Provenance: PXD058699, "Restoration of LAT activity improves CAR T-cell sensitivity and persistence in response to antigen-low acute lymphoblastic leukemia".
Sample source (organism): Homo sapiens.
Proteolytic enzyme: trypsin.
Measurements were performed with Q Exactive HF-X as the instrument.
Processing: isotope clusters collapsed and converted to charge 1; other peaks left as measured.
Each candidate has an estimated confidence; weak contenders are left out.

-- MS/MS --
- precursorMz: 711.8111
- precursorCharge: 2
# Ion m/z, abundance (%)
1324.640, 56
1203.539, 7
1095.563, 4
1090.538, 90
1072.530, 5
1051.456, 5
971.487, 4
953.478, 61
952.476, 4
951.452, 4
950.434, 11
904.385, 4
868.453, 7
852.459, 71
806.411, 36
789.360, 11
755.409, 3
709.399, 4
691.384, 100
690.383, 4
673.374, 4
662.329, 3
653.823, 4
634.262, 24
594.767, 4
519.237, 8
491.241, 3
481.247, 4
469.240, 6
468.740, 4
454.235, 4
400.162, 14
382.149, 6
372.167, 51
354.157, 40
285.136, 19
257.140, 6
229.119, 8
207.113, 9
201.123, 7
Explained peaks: 789.360 = y7 | 904.385 = y8 | 1051.456 = y9 | 594.767 = y10(2+) | 372.167 = b3 | 519.237 = b4 | 634.262 = b5 | 481.247 = y5-H3PO4 | 691.384 = y7-H3PO4 | 806.411 = y8-H3PO4 | 953.478 = y9-H3PO4 | 1090.538 = y10-H3PO4 | 354.157 = b3-H2O | 207.113 = a2 | 491.241 = a4 | 257.140 = int. FH-CO | 285.136 = int. FH | 400.162 = int. HFD
Candidate: SFHFDPLS(ph)SGSR(+6) [about even] or SFHFDPLSS(ph)GSR(+6) [less likely] or SFHFDPLSSGS(ph)R(+6) [less likely]
The site of the modification is ambiguous.
Protein match: Palmitoyltransferase ZDHHC5 (ZDHHC5, Q9C0B5); Location: 415-426; Taxon: Homo sapiens; Neutral mass: 1421.608 Da